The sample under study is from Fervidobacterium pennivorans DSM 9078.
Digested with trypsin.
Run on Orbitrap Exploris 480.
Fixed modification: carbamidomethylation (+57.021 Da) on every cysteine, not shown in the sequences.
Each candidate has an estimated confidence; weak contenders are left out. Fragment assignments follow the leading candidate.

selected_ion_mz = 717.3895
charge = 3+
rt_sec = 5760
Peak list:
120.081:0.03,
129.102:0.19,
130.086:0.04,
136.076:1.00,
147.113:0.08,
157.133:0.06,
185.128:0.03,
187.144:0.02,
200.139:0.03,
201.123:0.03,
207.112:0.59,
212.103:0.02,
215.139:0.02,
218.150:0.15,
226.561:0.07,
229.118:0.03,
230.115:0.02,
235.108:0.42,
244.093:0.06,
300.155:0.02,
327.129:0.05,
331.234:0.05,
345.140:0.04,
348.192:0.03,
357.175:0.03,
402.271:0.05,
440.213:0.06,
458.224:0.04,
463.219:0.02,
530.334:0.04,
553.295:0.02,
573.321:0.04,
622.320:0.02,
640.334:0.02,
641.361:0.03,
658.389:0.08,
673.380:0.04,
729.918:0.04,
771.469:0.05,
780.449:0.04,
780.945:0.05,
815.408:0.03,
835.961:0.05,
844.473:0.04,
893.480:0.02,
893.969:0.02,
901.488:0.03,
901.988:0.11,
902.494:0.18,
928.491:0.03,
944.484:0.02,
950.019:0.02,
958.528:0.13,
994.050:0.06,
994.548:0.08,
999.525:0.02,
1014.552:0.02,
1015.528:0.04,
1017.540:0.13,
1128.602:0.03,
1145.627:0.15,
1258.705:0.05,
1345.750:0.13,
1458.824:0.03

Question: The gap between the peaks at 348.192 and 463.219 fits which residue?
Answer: The match is aspartate (D): gap 115.027, residue mass 115.027.

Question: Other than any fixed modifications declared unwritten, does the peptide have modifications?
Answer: The answer is no.

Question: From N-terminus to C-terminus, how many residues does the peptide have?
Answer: The peptide is 19 residues long.

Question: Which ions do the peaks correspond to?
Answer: [(147.113, "y1+ +K"), (218.150, "y2+ +A"), (331.234, "y3+ +I"), (402.271, "y4+ +A"), (530.334, "y5+ +Q"), (658.389, "y6+ +Q"), (771.469, "y7+ +I"), (1017.540, "y9+ +DM"), (1145.627, "y10+ +K"), (573.321, "y10++"), (1345.750, "y12+ +SI"), (673.380, "y12++"), (1458.824, "y13+ +I"), (729.918, "y13++"), (780.449, "y14++ +T"), (844.473, "y15++ +Q"), (901.988, "y16++ +D"), (958.528, "y17++ +L"), (994.050, "y18++ +A"), (235.108, "b2+ +YA"), (348.192, "b3+ +L"), (463.219, "b4+ +D"), (129.102, "y1-H2O+"), (130.086, "y1-NH3+"), (200.139, "y2-H2O+"), (201.123, "y2-NH3+"), (641.361, "y6-NH3+"), (999.525, "y9-H2O+"), (1128.602, "y10-NH3+"), (835.961, "y15-NH3++"), (893.480, "y16-NH3++"), (950.019, "y17-NH3++"), (207.112, "a2+"), (157.133, "int. AL-CO"), (185.128, "int. AL"), (187.144, "int. TI-CO"), (212.103, "int. QT-H2O"), (215.139, "int. TI"), (229.118, "int. LD"), (230.115, "int. QT"), (244.093, "int. DQ"), (300.155, "int. ALD"), (327.129, "int. DQT-H2O"), (345.140, "int. DQT"), (357.175, "int. LDQ"), (458.224, "int. LDQT"), (136.076, "immonium Y"), (780.945, "y14++ isotope"), (902.494, "y16++ isotope"), (994.548, "y18++ isotope")]

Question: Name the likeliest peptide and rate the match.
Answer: YALDQTISIKDMIQQAIAK, 99%

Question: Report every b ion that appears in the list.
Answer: b2, b3 and b4.

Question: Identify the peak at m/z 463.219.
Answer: Ion: b4+. m/z: 463.219. Corresponds to the first 4 residues (YALD), charge 1+.